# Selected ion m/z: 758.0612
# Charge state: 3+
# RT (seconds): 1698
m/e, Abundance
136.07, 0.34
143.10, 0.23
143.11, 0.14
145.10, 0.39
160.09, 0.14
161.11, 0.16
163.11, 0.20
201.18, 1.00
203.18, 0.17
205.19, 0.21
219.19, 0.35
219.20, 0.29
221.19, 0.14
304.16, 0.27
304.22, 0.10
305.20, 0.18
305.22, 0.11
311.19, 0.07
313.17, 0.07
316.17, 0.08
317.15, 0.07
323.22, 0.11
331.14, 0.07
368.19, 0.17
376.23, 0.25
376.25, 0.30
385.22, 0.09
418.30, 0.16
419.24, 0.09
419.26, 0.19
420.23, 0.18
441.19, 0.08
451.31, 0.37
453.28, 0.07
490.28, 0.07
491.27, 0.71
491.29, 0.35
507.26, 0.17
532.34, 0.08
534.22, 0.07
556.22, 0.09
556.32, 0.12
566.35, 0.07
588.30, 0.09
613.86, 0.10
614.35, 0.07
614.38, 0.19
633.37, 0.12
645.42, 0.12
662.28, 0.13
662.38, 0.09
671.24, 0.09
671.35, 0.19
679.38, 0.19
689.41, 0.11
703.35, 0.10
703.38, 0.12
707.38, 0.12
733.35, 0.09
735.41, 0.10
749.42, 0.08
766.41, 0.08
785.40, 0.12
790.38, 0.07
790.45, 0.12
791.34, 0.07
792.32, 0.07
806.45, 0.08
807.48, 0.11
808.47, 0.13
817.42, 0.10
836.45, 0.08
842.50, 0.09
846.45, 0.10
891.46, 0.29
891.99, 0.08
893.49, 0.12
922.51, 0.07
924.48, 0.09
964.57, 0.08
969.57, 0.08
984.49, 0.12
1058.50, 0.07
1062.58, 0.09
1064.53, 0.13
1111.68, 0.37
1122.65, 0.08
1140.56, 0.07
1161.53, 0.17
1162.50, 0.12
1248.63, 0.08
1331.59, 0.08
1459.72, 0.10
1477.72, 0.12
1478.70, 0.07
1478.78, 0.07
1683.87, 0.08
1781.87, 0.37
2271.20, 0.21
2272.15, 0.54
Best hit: (+304.21)-ADPDIDDDLRDLYK(+304.21) [0.99]
Modifications: an iTRAQ 8-plex tag on the N-terminus and an iTRAQ 8-plex tag on K14
Formula: C85[13C]14H158N24[15N]2O34
Mass error: -10.0 ppm
Intensity explained: 17%
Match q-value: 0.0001
Stretches of unproven order: P3-D4, I5-D7, L9-R10, D11-L12
Interpreted peaks: {"y1": 451.31, "y6": 1111.68, "b2": 491.29, "Imm-Y": 136.07, "b1": 376.25, "y12++": 891.46, "y2": 614.38, "b8": 1161.53, "y7++": 613.86, "b4": 703.35, "y4": 842.50}

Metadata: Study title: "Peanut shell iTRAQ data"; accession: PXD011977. Sample species: Arachis hypogaea. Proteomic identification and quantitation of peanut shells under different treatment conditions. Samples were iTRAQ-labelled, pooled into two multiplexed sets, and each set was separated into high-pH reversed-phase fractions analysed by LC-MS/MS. The sample: run type: fraction series; material: shell; extract: high-pH reversed-phase peptide fraction; itraq channels: mixed treatment conditions. The proteins had been digested by trypsin. For these measurements the instrument was TripleTOF 5600.